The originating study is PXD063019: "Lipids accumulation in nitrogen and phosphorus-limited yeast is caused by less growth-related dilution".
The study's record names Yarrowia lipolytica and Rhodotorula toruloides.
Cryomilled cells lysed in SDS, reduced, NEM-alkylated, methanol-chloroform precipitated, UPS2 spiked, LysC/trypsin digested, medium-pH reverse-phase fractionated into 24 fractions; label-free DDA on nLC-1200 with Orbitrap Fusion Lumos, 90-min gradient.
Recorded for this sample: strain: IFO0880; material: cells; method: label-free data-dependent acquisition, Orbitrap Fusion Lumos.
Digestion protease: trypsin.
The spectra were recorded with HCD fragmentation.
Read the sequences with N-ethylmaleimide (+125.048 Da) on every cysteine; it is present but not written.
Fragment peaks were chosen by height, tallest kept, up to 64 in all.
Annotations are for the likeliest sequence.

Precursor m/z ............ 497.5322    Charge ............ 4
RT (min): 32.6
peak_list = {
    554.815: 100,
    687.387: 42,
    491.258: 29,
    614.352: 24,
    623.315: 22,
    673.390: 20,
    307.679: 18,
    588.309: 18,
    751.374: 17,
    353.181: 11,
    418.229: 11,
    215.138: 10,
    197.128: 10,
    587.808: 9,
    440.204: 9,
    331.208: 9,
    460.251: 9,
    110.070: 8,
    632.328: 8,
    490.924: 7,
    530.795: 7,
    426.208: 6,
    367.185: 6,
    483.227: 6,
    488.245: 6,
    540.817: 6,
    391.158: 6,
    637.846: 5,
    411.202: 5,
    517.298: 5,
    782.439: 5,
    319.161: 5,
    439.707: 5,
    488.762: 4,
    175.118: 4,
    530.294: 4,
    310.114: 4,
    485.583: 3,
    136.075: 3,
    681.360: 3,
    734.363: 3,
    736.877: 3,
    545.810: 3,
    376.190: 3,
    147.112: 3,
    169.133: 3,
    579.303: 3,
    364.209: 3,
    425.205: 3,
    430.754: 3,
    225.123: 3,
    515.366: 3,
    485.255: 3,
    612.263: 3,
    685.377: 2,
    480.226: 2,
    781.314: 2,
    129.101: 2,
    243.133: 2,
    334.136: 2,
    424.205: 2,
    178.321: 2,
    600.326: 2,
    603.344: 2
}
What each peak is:
y1 +K: 147.11
y3 +GD: 319.16
y4 +V: 418.23
y5 +V: 517.30
y6 +P: 614.35
y6++: 307.68
y8 +PA: 782.44
b11++: 554.82
b12++ +P: 603.34
b14++ +PA: 687.39
y1-H2O: 129.10
b11-H2O++: 545.81
Assignment: TRPVGTTARPAPPAPVVGDK
Probability correct: 0.90
Modified residues: none; Precursor error: -0.7 ppm; Matched intensity: 40%; Stretches of unproven order: T1-A11, P13-A14, G18-D19